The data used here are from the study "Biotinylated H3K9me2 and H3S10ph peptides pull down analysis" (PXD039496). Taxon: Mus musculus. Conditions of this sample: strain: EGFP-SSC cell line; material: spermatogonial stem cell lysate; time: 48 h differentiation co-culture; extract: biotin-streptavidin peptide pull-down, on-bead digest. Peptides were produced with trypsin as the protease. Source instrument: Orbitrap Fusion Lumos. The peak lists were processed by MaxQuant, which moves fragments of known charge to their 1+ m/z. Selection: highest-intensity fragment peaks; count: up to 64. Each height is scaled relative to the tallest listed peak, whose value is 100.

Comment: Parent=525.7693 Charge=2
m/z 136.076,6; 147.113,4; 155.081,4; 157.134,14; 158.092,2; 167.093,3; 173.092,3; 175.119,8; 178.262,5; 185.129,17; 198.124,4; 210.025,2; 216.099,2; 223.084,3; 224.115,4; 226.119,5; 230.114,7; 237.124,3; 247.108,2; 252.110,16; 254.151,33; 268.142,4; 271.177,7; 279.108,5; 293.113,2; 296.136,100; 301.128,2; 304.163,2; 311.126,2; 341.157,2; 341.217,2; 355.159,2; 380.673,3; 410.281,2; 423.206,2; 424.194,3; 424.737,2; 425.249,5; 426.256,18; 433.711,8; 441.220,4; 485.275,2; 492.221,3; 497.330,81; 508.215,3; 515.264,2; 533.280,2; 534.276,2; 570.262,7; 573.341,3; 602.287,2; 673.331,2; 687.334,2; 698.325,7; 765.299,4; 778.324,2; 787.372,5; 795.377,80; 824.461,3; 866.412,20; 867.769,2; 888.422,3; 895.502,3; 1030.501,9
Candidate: ALAPQEHER (0.99)
Elemental formula: C44H71N15O15 | Theoretical neutral mass: 1049.5254 Da | Precursor error: -1.3 ppm | Backbone bonds with an ion: 7 of 8 | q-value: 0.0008 | Source protein: 28S rRNA (cytosine-C(5))-methyltransferase (Nop2, Q922K7) | Taxon: Mus musculus | Precursor neutral mass: 1049.524 Da
Peaks accounted for: {"a2": 157.134, "y1-NH3": 158.092, "y1": 175.119, "b2": 185.129, "y2": 304.163, "y5-NH3²⁺": 341.157, "y3-H2O": 423.206, "y3-NH3": 424.194, "y7²⁺": 433.711, "y3": 441.220, "internal-PQEH": 492.221, "y4": 570.262, "y5": 698.325, "y6": 795.377, "y7": 866.412}